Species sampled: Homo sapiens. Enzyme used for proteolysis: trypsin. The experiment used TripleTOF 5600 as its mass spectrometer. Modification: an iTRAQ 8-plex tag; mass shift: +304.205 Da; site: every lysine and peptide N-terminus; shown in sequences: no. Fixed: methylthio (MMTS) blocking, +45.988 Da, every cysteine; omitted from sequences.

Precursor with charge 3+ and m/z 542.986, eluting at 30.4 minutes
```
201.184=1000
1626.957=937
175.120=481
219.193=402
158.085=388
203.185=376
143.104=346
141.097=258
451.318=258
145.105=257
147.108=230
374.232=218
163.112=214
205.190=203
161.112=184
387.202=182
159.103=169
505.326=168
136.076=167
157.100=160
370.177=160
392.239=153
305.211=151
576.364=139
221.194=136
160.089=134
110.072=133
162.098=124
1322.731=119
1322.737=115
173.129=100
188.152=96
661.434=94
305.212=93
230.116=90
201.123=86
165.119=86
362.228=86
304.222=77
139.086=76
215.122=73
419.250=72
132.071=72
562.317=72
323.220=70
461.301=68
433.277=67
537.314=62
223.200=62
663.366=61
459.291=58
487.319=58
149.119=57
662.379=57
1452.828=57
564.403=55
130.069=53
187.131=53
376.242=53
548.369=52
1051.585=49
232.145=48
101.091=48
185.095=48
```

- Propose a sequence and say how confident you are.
  SLAMTKPDR - almost certain

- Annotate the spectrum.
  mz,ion
175.12,y1
387.20,y3
1051.59,y6
392.24,b1
505.33,b2
576.36,b3
1452.83,b8
370.18,y3-NH3
185.10,y3-H2O++
487.32,b2-H2O
548.37,a3
537.31,p-NH3+++
305.21,tag ion

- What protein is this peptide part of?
  Cytoplasmic dynein 1 heavy chain 1 (DYNC1H1, Q14204), residues 2038 to 2046.